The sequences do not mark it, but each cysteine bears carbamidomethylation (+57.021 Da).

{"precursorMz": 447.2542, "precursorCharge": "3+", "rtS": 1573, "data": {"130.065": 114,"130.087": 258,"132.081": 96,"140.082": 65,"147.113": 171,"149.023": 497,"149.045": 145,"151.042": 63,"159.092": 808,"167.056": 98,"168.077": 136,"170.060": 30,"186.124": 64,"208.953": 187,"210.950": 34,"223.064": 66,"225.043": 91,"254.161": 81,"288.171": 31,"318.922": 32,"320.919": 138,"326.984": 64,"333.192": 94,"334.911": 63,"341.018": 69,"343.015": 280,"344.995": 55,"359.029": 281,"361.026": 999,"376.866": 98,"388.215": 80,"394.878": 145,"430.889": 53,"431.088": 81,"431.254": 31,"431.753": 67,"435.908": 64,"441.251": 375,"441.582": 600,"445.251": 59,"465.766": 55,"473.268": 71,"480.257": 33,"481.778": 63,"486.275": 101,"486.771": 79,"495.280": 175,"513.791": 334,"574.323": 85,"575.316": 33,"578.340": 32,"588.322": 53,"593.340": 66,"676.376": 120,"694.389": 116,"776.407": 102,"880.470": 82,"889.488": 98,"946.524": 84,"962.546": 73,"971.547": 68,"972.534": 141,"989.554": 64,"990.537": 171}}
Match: QGKPRPELTWK, probability 75%; or something else, probability 25%
Measured neutral mass: 1338.741 Da
Peak annotations: y1 147.113, y2 333.192, y5 676.376, y8^2 513.791, y1-NH3 130.087, b2-H2O 168.077, b7-NH3 776.407, b7-H2O^2 388.215, b8-NH3 889.488, b8-NH3^2 445.251, b9-H2O 989.554, b9-NH3 990.537, b9-H2O^2 495.280, b10-H2O^2 588.322, parent-H2O^3 441.251, parent-NH3^3 441.582, int GK 186.124, int PR 254.161, int PRPE 480.257, int PRPEL 593.340, int PRPELT 694.389, W immonium 159.092

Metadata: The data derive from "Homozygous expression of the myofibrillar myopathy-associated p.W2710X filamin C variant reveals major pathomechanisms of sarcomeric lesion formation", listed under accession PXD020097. organism=Mus musculus. Experimental condition: material: soleus muscle fiber sarcoplasm, laser-microdissected; extract: tryptic digest. Cleavage enzyme: trypsin. For these measurements the instrument was Q Exactive.